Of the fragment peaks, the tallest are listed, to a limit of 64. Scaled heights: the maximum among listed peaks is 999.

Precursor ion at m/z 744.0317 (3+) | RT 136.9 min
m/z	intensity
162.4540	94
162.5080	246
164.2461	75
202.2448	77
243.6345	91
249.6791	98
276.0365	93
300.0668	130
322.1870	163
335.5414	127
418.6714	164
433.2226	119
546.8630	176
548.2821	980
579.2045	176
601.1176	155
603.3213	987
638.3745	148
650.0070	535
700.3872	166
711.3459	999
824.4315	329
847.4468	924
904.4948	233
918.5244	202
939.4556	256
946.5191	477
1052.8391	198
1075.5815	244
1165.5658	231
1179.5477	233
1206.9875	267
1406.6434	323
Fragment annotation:
  322.1870 y(2) +FR
  548.2821 y(4) +PE
  711.3459 y(5) +Y
  824.4315 y(6) +L
  939.4556 y(7) +D
  603.3213 b(5)
  847.4468 b(7) +PF
  946.5191 b(8) +V
  1406.6434 b(12)
  433.2226 y(3)-H2O
  918.5244 a(8)
Putative IDs: {"RIEGFPFVEESDLYPEFR": "secure, 99%"}
Modifications: none
Bonds covered: 8 of 17
Observed mass: 2229.073 Da
Order not shown by the fragments: R1-F5, P6-F7, E9-S11, P15-E16, F17-R18

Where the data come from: The sample comes from Carassius carassius. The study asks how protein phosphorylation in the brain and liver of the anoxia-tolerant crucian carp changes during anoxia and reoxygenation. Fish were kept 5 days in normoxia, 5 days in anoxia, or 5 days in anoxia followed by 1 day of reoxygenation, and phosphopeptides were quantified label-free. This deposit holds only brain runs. Conditions of this sample: material: brain; extract: phosphopeptides (TiO2 enrichment). Protease used: trypsin. Spectra from Q Exactive.